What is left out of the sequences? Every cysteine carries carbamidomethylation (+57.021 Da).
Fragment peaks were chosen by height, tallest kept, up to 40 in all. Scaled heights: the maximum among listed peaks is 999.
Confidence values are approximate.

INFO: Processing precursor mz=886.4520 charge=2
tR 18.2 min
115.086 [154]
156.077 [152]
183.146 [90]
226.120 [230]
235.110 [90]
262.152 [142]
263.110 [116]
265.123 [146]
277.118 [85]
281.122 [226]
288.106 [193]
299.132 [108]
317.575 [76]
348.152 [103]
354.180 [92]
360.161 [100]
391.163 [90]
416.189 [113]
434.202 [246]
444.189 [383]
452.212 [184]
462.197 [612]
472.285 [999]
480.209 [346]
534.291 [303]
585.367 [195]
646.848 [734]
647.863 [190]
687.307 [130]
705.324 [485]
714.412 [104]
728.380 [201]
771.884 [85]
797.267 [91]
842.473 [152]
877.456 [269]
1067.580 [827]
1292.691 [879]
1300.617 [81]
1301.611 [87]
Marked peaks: 262.152 [y2] | 472.285 [y4] | 585.367 [y5] | 714.412 [y6] | 842.473 [y7] | 1067.580 [y9] | 534.291 [y9++] | 1292.691 [y11] | 646.848 [y11++] | 728.380 [y12++] | 771.884 [y13++] | 480.209 [b5] | 705.324 [b7] | 1300.617 [b12] | 299.132 [b4-H2O] | 462.197 [b5-H2O] | 687.307 [b7-H2O] | 452.212 [a5] | 877.456 [precursor-H2O++] | 348.152 [int. SYP] | 1301.611 [b12 isotope]
Proposed peptide: AGTSYPQPQQELPLSR (prob. 99%)
Mods: none; Molecular formula: C77H122N22O26; Explained intensity: 71%; Backbone bonds with an ion: 9 of 15; Precursor neutral mass: 1770.889 Da

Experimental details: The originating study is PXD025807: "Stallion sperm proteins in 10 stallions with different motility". The material is from Equus caballus. Digestion: trypsin. The fragments were produced by CID.